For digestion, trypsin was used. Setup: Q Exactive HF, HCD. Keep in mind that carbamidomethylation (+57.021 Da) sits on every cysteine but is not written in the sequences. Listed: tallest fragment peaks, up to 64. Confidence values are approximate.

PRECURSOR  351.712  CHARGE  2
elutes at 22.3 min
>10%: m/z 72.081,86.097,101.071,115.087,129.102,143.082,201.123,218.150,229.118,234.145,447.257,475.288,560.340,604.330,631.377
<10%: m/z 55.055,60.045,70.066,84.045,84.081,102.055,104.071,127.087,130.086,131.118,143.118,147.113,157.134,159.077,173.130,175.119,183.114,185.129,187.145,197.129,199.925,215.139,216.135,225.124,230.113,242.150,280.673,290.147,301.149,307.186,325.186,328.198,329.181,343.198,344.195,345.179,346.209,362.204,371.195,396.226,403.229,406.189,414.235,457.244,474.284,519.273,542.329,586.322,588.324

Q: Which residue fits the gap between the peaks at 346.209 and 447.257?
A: gap=101.048; residue=threonine (T); residue mass=101.048

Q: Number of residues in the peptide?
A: Residue count: 7.

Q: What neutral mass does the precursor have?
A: Using (m/z − 1.00728) × 2, the mass is 701.409 Da.

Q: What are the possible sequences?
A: AALTQAK, probability 0.99

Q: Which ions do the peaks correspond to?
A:
  84.045 immonium Q-NH3
  84.081 immonium K-NH3
  86.097 immonium L/I
  101.071 immonium Q
  115.087 a2
  129.102 y1-H2O
  130.086 y1-NH3
  143.082 b2
  147.113 y1
  157.134 internal AL-CO
  185.129 internal AL
  187.145 internal LT-CO
  197.129 internal LT-H2O
  201.123 y2-NH3
  215.139 internal LT
  218.150 y2
  230.113 internal TQ
  280.673 y5++
  301.149 internal TQA
  307.186 y6-H2O++
  328.198 y3-H2O
  329.181 y3-NH3
  343.198 parent-NH3++
  346.209 y3
  414.235 internal ALTQ
  447.257 y4
  542.329 y5-H2O
  560.340 y5
  631.377 y6

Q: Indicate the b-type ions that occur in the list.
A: b2.